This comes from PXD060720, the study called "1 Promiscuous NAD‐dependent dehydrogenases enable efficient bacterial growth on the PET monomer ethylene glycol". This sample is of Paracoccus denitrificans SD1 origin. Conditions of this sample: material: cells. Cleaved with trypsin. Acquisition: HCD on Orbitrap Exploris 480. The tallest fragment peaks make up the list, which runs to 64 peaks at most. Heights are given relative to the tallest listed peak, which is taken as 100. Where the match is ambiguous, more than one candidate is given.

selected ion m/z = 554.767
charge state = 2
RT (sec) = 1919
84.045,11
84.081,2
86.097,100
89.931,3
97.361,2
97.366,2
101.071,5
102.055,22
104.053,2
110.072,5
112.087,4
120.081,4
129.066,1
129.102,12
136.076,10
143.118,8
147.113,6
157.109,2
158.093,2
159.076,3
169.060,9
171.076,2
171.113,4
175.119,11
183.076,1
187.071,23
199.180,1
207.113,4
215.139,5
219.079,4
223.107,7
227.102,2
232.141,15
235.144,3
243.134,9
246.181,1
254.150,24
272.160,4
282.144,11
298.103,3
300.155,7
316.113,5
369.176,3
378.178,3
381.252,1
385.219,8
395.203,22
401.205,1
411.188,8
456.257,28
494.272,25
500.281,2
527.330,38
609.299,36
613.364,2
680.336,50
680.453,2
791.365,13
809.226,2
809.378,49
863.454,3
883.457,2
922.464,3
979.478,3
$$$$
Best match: EGIEADVYGR 0.99
Mods: none
Fragment matches: 84.045 (imm E-H2O), 86.097 (imm L/I), 102.055 (a1), 112.087 (imm R-NH3), 136.076 (imm Y), 143.118 (int(GI-CO)), 157.109 (y1-H2O), 158.093 (y1-NH3), 159.076 (a2), 169.060 (b2-H2O), 171.113 (int(GI)), 175.119 (y1), 187.071 (b2), 215.139 (int(IE-CO)), 232.141 (y2), 243.134 (int(IE)), 272.160 (a3), 282.144 (b3-H2O), 298.103 (int(EAD-H2O)), 300.155 (b3), 316.113 (int(EAD)), 378.178 (y3-NH3), 395.203 (y3), 411.188 (b4-H2O), 494.272 (y4), 609.299 (y5), 680.336 (y6), 791.365 (y7-H2O), 809.378 (y7), 922.464 (y8), 979.478 (y9)